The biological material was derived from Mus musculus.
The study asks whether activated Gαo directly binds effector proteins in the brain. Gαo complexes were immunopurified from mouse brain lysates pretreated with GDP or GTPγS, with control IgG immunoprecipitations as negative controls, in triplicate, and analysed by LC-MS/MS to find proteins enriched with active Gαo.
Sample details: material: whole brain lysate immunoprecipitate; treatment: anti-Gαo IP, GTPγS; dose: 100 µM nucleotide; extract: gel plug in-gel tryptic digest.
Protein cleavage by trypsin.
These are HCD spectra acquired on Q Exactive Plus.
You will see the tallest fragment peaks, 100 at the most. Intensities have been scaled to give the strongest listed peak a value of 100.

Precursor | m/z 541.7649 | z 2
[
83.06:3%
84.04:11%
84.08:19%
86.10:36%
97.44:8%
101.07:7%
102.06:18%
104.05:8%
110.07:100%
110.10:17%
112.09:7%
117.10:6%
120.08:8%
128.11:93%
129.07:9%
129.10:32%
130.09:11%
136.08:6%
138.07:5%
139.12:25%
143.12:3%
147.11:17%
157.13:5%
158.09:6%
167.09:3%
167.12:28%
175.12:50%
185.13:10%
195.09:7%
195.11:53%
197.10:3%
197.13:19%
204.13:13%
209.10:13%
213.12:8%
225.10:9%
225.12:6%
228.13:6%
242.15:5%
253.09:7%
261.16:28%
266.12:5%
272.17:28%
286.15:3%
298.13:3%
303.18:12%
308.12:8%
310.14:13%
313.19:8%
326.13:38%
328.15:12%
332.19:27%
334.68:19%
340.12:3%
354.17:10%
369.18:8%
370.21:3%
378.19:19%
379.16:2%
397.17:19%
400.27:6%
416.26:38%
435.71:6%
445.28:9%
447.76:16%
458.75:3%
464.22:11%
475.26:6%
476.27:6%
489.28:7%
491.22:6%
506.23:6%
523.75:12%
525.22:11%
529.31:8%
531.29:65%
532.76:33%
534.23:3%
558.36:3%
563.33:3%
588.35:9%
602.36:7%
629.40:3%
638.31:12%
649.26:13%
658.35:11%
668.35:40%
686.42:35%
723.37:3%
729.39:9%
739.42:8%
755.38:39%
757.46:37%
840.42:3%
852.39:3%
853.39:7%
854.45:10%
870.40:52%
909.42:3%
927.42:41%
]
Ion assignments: 175.12 y1 +R | 303.18 y2 +Q | 416.26 y3 +L | 531.29 y4 +D | 668.35 y5 +H | 334.68 y5^2+ | 755.38 y6 +S | 378.19 y6^2+ | 870.40 y7 +D | 435.71 y7^2+ | 927.42 y8 +G | 464.22 y8^2+ | 213.12 b2 +[Acetyl]-LG | 328.15 b3 +D | 158.09 y1-17 | 286.15 y2-17 | 852.39 y7-18 | 909.42 y8-18 | 195.11 b2-18 | 310.14 b3-18 | 397.17 b4-18 | 534.23 b5-18 | 649.26 b6-18 | 128.11 a1 | 185.13 a2 | 532.76 parent-18^2+ | 197.10 int SH-28 | 225.10 int SH | 242.15 int LQ | 253.09 int HD | 340.12 int DSH | 84.04 Imm-Q-17 | 86.10 Imm-L/I | 101.07 Imm-Q | 110.07 Imm-H | 112.09 Imm-R-17
Matches: {"[Acetyl]-LGDSHDLQR": "fairly confident, 90%"}
Monoisotopic mass: 1081.5152 Da
Error: +0.0 ppm
Backbone bonds with an ion: 8 of 8
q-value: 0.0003
Protein match: Spectrin alpha chain, non-erythrocytic 1 (Sptan1, P16546)
Species: Mus musculus